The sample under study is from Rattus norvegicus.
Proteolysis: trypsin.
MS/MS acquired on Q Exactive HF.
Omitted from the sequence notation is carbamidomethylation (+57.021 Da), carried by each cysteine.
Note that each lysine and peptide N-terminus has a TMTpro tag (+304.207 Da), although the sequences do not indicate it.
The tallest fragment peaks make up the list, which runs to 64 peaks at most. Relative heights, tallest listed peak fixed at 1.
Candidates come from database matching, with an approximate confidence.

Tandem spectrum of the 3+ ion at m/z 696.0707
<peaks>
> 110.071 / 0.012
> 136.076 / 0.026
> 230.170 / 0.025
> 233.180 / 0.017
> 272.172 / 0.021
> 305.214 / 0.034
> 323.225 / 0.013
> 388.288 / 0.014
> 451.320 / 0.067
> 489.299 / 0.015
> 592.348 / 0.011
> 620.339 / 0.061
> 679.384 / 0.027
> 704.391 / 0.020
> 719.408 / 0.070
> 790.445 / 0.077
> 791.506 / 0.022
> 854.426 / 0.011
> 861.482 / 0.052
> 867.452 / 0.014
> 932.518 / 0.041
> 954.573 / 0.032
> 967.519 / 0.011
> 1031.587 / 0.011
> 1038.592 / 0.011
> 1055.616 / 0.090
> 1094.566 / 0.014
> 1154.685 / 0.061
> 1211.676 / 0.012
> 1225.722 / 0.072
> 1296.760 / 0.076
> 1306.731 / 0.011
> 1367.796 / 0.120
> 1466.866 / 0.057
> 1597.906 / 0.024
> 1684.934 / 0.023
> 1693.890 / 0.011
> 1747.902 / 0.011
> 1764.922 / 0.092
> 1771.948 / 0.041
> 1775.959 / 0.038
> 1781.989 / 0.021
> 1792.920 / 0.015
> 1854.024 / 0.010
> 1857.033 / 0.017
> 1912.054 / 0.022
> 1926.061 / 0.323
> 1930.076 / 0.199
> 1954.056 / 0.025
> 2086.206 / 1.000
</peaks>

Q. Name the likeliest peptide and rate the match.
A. PSMVAAAVTYSKPR 0.99

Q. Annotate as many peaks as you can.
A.
m/z 136.076: imm Y
m/z 272.172: y2
m/z 305.214: tag ion
m/z 489.299: b2
m/z 592.348: a3
m/z 620.339: b3
m/z 719.408: b4
m/z 790.445: b5
m/z 791.506: y4
m/z 861.482: b6
m/z 932.518: b7
m/z 954.573: y5
m/z 1031.587: b8
m/z 1038.592: y6-NH3
m/z 1055.616: y6
m/z 1154.685: y7
m/z 1225.722: y8
m/z 1296.760: y9
m/z 1367.796: y10
m/z 1466.866: y11
m/z 1597.906: y12
m/z 1684.934: y13
m/z 2086.206: precursor

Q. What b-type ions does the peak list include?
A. b2, b3, b4, b5, b6, b7 and b8.